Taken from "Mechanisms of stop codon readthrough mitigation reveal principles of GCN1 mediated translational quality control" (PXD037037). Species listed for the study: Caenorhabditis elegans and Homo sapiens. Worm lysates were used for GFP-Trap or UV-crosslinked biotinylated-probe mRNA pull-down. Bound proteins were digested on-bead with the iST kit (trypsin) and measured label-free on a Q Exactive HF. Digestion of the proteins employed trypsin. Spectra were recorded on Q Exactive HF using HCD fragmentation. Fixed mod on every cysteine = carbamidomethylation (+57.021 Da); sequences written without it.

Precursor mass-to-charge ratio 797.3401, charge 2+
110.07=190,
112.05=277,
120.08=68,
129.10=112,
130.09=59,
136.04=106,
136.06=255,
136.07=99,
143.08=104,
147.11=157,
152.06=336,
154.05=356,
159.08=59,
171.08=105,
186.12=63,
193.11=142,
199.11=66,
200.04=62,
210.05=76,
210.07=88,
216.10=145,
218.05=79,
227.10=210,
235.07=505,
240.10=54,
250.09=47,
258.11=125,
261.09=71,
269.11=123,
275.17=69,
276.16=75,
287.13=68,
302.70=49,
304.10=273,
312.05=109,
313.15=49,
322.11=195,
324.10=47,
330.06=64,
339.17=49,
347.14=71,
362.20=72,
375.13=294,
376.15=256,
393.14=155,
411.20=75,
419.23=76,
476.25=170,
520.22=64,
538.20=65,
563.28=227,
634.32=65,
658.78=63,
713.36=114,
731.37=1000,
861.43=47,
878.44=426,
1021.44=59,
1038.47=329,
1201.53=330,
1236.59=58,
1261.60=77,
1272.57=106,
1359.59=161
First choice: SM(ox)SAYCFPASGGSGAK (99%)
Modified residues: oxidation on M2
Elemental formula: C66H100N18O24S2
Calculated mass: 1592.6599 Da
Error: +3.6 ppm
Backbone bonds with an ion: 13 of 15
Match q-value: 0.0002
Taxon: Caenorhabditis elegans
Residues the ladder does not order: S1-M2, G14-A15
Fragment matches:
110.07=190 = none,
112.05=277 = none,
120.08=68 = Imm-F,
129.10=112 = y1-H2O,
130.09=59 = y1-NH3,
136.04=106 = none,
136.06=255 = none,
136.07=99 = Imm-Y,
143.08=104 = none,
147.11=157 = y1,
152.06=336 = none,
154.05=356 = none,
159.08=59 = internal SA,
171.08=105 = b2-CH4SO,
186.12=63 = none,
193.11=142 = none,
199.11=66 = none,
200.04=62 = none,
210.05=76 = none,
210.07=88 = none,
216.10=145 = internal ASG,
218.05=79 = none,
227.10=210 = none,
235.07=505 = b2,
240.10=54 = none,
250.09=47 = none,
258.11=125 = b3-CH4SO,
261.09=71 = none,
269.11=123 = none,
275.17=69 = y3,
276.16=75 = none,
287.13=68 = none,
302.70=49 = none,
304.10=273 = b3-H2O,
312.05=109 = none,
313.15=49 = internal PASG,
322.11=195 = b3,
324.10=47 = internal YC,
330.06=64 = none,
339.17=49 = none,
347.14=71 = none,
362.20=72 = y4,
375.13=294 = b4-H2O,
376.15=256 = none,
393.14=155 = b4,
411.20=75 = none,
419.23=76 = y5,
476.25=170 = y6,
520.22=64 = none,
538.20=65 = b5-H2O,
563.28=227 = y7,
634.32=65 = y8,
658.78=63 = none,
713.36=114 = y9-H2O,
731.37=1000 = y9,
861.43=47 = none,
878.44=426 = y10,
1021.44=59 = y11-NH3,
1038.47=329 = y11,
1201.53=330 = y12,
1236.59=58 = none,
1261.60=77 = none,
1272.57=106 = y13,
1359.59=161 = y14